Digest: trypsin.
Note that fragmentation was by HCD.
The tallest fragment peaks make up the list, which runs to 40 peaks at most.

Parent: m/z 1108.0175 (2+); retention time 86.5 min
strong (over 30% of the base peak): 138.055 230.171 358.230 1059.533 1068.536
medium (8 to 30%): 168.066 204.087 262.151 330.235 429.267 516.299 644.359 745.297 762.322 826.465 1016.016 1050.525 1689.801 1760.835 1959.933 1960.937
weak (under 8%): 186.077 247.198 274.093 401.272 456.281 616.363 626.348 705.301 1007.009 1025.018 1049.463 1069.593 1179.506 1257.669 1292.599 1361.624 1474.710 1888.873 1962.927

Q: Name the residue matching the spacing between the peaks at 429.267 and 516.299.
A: The two peaks differ by 87.032; this matches serine (S), residue mass 87.032.

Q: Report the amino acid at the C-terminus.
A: The residue is serine (S).

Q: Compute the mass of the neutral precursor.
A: 2214.020 Da; that is (m/z − 1.00728) times 2.

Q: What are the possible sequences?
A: (+229.16)-QASQLS(+79.97)LESTVGPC(+57.02)GERS (0.95)

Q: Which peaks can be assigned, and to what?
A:
  262.151 y2
  705.301 y6
  762.322 y7
  1049.463 y10
  358.230 b1
  429.267 b2
  516.299 b3
  644.359 b4
  745.297 y7-NH3
  626.348 b4-H2O
  826.465 b6-H3PO4
  330.235 a1
  401.272 a2
  616.363 a4
  230.171 tag ion